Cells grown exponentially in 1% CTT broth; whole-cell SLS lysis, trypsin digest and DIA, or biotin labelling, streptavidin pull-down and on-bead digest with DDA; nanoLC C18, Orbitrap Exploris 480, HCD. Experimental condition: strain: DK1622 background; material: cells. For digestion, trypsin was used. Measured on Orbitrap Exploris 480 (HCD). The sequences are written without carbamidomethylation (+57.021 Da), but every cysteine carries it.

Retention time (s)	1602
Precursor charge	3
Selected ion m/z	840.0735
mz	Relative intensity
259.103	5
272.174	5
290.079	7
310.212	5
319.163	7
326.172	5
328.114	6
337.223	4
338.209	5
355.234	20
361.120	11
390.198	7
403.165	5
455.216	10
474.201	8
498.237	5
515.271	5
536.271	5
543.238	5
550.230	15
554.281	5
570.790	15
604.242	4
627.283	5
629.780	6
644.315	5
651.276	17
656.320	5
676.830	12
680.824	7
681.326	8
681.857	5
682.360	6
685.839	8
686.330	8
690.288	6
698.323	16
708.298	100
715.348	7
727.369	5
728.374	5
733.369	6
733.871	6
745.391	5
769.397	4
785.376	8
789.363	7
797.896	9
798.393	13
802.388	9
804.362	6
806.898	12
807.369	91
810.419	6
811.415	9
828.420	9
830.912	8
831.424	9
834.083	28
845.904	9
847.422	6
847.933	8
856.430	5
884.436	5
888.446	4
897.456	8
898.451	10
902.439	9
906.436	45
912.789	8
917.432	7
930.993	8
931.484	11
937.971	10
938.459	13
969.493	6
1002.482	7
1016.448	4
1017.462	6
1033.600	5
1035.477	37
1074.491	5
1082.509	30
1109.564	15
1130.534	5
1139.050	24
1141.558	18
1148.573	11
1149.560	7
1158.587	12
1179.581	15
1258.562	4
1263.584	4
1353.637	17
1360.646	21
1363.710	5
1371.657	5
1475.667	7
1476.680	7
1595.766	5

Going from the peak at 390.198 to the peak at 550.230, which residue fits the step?
The step is 160.032; cysteine (C) with carbamidomethylation has residue mass 160.031 and matches it.

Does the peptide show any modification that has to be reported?
None to report.

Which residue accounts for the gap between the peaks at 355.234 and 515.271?
The gap amounts to 160.037; the matching residue is cysteine (C) with carbamidomethylation at residue mass 160.031.

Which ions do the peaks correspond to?
319.163 = y3, 390.198 = y4, 550.230 = y5, 651.276 = y6, 708.298 = y7, 807.369 = y8, 906.436 = y9, 1035.477 = y10, 1148.573 = y11, 1263.584 = y12, 1360.646 = y13, 680.824 = y13++, 1475.667 = y14, 802.388 = y15++, 845.904 = y16++, 902.439 = y17++, 937.971 = y18++, 1002.482 = y19++, 1082.509 = y20++, 1139.050 = y21++, 355.234 = b3, 515.271 = b4, 644.315 = b5, 715.348 = b6, 828.420 = b7, 1158.587 = b10, 685.839 = b12++, 806.898 = b14++, 856.430 = b15++, 690.288 = y7-H2O, 789.363 = y8-H2O, 1017.462 = y10-H2O, 1130.534 = y11-H2O, 337.223 = b3-H2O, 338.209 = b3-NH3, 498.237 = b4-NH3, 627.283 = b5-NH3, 698.323 = b6-NH3, 810.419 = b7-H2O, 811.415 = b7-NH3, 897.456 = b8-H2O, 898.451 = b8-NH3, 1141.558 = b10-NH3, 570.790 = b10-H2O++, 1353.637 = b12-NH3, 676.830 = b12-H2O++, 733.369 = b13-H2O++, 733.871 = b13-NH3++, 1595.766 = b14-NH3, 797.896 = b14-H2O++, 798.393 = b14-NH3++, 847.422 = b15-H2O++, 847.933 = b15-NH3++, 834.083 = precursor-H2O+++, 290.079 = internal CE, 326.172 = internal PDI, 328.114 = internal DPD, 361.120 = internal CEA, 403.165 = internal ICE, 455.216 = internal PDIE, 474.201 = internal ICEA, 554.281 = internal PDIEV, 681.326 = y13++ isotope, 1476.680 = y14 isotope

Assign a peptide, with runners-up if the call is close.
1. QLICEALSKDPDIEVVGTCADGK (prob. 99%)

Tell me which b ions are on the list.
b3, b4, b5, b6, b7, b10, b12, b14 and b15.

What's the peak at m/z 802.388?
m/z 802.388 is due to y15++, that is, the last 15 residues (KDPDIEVVGTCADGK), charge 2+.